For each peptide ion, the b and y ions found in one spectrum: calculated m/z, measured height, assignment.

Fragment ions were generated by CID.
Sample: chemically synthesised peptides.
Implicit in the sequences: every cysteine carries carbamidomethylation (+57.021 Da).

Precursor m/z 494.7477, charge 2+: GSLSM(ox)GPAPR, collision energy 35
145.061	7	b2
175.119	75	y1
249.145	3	y5^2+
258.145	57	b3
272.172	846	y2
343.209	142	y3
345.177	203	b4
366.179	176	y7^2+
422.721	819	y8^2+
440.262	386	y4
466.237	33	y9^2+
549.234	147	b6
644.318	470	y6
646.286	40	b7
717.324	414	b8
731.350	999	y7
814.376	43	b9
844.435	52	y8

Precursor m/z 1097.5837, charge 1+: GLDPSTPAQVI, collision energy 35
359.229	9	y3
383.193	9	b4
430.266	3	y4
470.225	3	b5
527.319	747	y5
571.272	50	b6
628.366	117	y6
668.325	11	b7
715.398	5	y7
739.362	93	b8
812.451	608	y8
867.421	356	b9
927.478	197	y9
966.489	999	b10
1040.562	1	y10

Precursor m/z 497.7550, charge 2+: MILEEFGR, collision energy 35
175.119	56	y1
232.140	25	y2
245.132	322	b2
254.629	5	y4^2+
358.216	87	b3
375.693	134	y6^2+
379.209	92	y3
432.235	26	y7^2+
487.258	81	b4
508.251	119	y4
616.301	53	b5
637.294	264	y5
750.378	999	y6
763.370	27	b6
820.391	53	b7
863.462	44	y7

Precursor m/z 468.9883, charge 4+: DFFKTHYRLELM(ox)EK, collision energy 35
147.113	6	y1
212.099	1	y3^2+
259.462	3	b6^3+
263.103	41	b2
268.641	2	y4^2+
269.637	1	b4^2+
276.155	16	y2
312.172	1	y7^3+
320.160	1	b5^2+
333.162	1	y5^2+
365.851	7	b8^3+
366.527	6	y8^3+
388.690	6	b6^2+
389.704	4	y6^2+
403.545	8	b9^3+
410.171	4	b3
412.213	20	y9^3+
423.191	6	y3
445.896	21	y10^3+
467.755	1	y7^2+
533.266	16	b12^3+
536.275	6	y4
537.617	455	y12^3+
538.266	999	b4
548.272	4	b8^2+
549.287	48	y8^2+
576.280	18	b13^3+
617.816	35	y9^2+
639.314	5	b5
665.317	2	y5
668.340	127	y10^2+
669.336	38	b10^2+
725.878	13	b11^2+
732.387	14	y11^2+
776.373	1	b6
778.401	1	y6
799.395	9	b12^2+
805.922	5	y12^2+
879.456	1	y13^2+
934.503	1	y7
939.436	1	b7
1097.566	1	y8

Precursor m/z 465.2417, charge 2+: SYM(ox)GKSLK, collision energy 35
147.113	89	y1
238.166	4	y4^2+
251.103	261	b2
260.197	35	y2
292.131	1	b5^2+
340.194	461	y6^2+
347.229	223	y3
392.189	21	b7^2+
398.138	100	b3
421.726	241	y7^2+
475.324	43	y4
532.345	584	y5
583.254	76	b5
670.286	55	b6
679.381	999	y6
783.371	317	b7
842.444	8	y7

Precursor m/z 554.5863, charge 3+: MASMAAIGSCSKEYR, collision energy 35
175.119	57	y1
203.085	76	b2
234.116	18	y3^2+
290.117	33	b3
298.164	4	y4^2+
338.182	30	y2
421.157	34	b4
421.695	34	y6^2+
465.211	49	y7^2+
467.225	47	y3
492.194	69	b5
493.722	175	y8^2+
550.264	23	y9^2+
563.232	20	b6
585.782	223	y10^2+
595.320	25	y4
598.267	11	b12^2+
621.301	287	y11^2+
662.788	29	b13^2+
676.316	50	b7
682.352	15	y5
686.821	136	y12^2+
730.337	999	y13^2+
733.337	20	b8
744.320	74	b14^2+
765.856	507	y14^2+
820.369	13	b9
842.383	9	y6
929.415	3	y7
980.400	14	b10
1067.432	4	b11
1099.520	2	y9

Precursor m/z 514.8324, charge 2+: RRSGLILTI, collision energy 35
229.135	10	b4^2+
233.150	200	y2
285.677	54	b5^2+
313.210	55	b2
342.219	218	b6^2+
346.234	23	y3
398.761	430	b7^2+
400.242	18	b3
436.782	28	y8^2+
449.285	999	b8^2+
457.263	28	b4
459.318	66	y4
570.347	19	b5
572.402	1	y5
629.423	3	y6
683.431	64	b6
716.455	7	y7
796.515	73	b7
872.556	30	y8
897.563	205	b8

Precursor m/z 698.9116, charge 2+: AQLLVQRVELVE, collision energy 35
200.103	4	b2
247.129	57	y2
313.187	21	b3
360.213	39	y3
405.253	4	b7^2+
426.271	24	b4
454.787	9	b8^2+
486.280	1	y8^2+
489.255	35	y4
519.309	105	b9^2+
525.340	64	b5
542.822	3	y9^2+
575.851	989	b10^2+
588.324	16	y5
599.364	10	y10^2+
625.385	999	b11^2+
653.398	25	b6
663.393	2	y11^2+
744.425	41	y6
809.499	37	b7
872.484	64	y7
908.568	112	b8
971.552	57	y8
1037.610	196	b9
1084.636	33	y9
1150.694	234	b10
1197.720	21	y10
1249.763	16	b11

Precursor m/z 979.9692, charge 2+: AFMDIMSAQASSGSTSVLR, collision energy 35
288.203	21	y2
350.153	3	b3
387.271	28	y3
447.238	12	y9^2+
465.180	24	b4
474.303	47	y4
575.351	65	y5
578.264	67	b5
582.304	19	y12^2+
662.383	70	y6
691.341	31	y14^2+
709.305	71	b6
719.405	157	y7
796.337	49	b7
805.396	49	y16^2+
806.437	221	y8
867.374	198	b8
870.916	116	y17^2+
893.469	999	y9
944.451	110	y18^2+
964.506	191	y10
995.432	56	b9
1066.470	110	b10
1092.564	125	y11
1153.502	52	b11
1163.601	58	y12
1240.534	65	b12
1250.634	108	y13
1297.555	224	b13
1381.674	67	y14
1384.587	30	b14
1485.635	33	b15
1494.758	11	y15
1572.667	22	b16
1609.785	5	y16
1784.819	27	b18

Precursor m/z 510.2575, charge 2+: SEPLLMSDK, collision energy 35
147.113	3	y1
217.082	269	b2
262.140	4	y2
314.135	4	b3
349.172	26	y3
402.220	999	y7^2+
427.219	16	b4
466.742	2	y8^2+
480.212	45	y4
540.303	32	b5
593.296	24	y5
671.343	27	b6
706.380	11	y6
758.375	8	b7
803.433	859	y7
873.402	16	b8
932.476	1	y8

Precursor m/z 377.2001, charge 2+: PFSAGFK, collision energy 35
147.113	51	y1
211.624	1	y4^2+
245.128	195	b2
255.140	1	y5^2+
294.181	34	y2
328.674	4	y6^2+
332.160	41	b3
351.203	47	y3
403.198	11	b4
422.240	63	y4
460.219	18	b5
509.272	999	y5
607.287	41	b6
656.340	475	y6